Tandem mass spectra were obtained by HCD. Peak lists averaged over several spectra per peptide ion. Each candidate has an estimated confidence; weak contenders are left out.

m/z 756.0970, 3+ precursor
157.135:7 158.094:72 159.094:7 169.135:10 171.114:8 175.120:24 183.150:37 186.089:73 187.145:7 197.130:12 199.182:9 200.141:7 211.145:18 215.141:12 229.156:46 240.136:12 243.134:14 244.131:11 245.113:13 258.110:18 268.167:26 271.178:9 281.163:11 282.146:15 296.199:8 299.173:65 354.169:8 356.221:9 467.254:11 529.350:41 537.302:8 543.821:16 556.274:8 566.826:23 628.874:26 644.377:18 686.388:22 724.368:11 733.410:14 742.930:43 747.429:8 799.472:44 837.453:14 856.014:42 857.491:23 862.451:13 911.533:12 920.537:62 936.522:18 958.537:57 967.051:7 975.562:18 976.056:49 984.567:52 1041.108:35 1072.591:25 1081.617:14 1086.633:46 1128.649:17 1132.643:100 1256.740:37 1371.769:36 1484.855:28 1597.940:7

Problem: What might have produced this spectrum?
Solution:
* NALQELIIDGIKTNVDLQIR (prob. 0.99)

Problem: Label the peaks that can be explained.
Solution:
158.094  a2
159.094  a2+i
171.114  int(GI)
175.120  y1
186.089  b2
215.141  int(EL-CO)
243.134  int(EL)
258.110  int(QE)
271.178  a3
281.163  b3-H2O
282.146  b3-NH3
299.173  b3
356.221  int(ELI)
529.350  y4
543.821  y9²⁺
556.274  b5
628.874  y11²⁺
644.377  y5
686.388  y12²⁺
742.930  y13²⁺
799.472  y14²⁺
856.014  y15²⁺
857.491  y7
911.533  y16-H2O²⁺
920.537  y16²⁺
958.537  y8
975.562  y17-H2O²⁺
976.056  y17-NH3²⁺
984.567  y17²⁺
1041.108  y18²⁺
1086.633  y9
1256.740  y11
1371.769  y12
1484.855  y13
1597.940  y14